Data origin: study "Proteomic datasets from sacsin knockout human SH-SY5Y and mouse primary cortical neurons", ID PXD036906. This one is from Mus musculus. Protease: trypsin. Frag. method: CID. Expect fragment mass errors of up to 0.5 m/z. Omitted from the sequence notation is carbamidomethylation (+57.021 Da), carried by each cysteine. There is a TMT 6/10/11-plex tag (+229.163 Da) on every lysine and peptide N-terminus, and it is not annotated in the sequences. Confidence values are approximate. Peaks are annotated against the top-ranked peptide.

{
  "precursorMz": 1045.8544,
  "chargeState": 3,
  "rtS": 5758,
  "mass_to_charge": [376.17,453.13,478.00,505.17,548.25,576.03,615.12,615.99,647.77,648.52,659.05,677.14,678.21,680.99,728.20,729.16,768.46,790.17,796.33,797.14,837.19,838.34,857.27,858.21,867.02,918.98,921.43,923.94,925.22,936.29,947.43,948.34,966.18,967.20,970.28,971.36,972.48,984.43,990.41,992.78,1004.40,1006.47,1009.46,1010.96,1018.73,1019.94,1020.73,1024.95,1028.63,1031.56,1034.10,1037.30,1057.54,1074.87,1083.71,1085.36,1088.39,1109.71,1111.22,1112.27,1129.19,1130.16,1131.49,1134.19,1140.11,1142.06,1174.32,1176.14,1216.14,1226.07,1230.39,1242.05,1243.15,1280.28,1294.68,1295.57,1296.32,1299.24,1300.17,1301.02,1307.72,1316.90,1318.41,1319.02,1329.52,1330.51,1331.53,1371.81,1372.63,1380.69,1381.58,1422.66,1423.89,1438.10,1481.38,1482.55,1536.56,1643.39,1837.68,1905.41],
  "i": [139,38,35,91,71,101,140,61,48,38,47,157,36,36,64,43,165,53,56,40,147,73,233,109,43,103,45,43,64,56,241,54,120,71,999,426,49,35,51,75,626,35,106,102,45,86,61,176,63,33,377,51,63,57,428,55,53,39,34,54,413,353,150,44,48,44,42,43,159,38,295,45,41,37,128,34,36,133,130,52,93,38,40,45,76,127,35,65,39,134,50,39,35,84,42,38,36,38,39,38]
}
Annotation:
  376.17 y3 +NSR
  505.17 y4 +E
  576.03 y5 +A
  677.14 y6 +T
  837.19 y7 +C
  966.18 y8 +E
  1129.19 y9 +Y
  1299.24 y11 +GI
  921.43 y16(2+)
  1083.71 y19(2+) +PNL
  1140.11 y20(2+) +I
  615.12 b4
  728.20 b5 +L
  970.28 b7 +EI
  1294.68 b10 +PNL
  1422.66 b11 +Q
  768.46 b12(2+) +L
  918.98 b15(2+) +DDA
  947.43 b16(2+) +G
  1004.40 b17(2+) +I
  1085.36 b18(2+) +Y
  1230.39 b20(2+) +EC
  1380.69 b23(2+) +TAE
  1438.10 b24(2+) +N
  659.05 y6-H2O
  1111.22 y9-H2O
  1112.27 y9-NH3
  857.27 b6 or y15(2+)
  1131.49 y20-NH3(2+) or y20-H2O(2+)
  615.99 b4+i
  678.21 y6+i
  838.34 y7+i
  967.20 y8+i
  971.36 b7+i
  1130.16 y9+i
  1295.57 b10+i
  1300.17 y11+i
Candidate sequences:
* SQAVLEIPNLQLDDAGIYECTAENSR - 99%
Error: +0.7 ppm
Explained intensity: 63%
Bond coverage: 17 of 25
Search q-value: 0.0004
Protein match: Contactin-5 (Cntn5, P68500)
Taxon: Mus musculus
Measured neutral mass: 3134.541 Da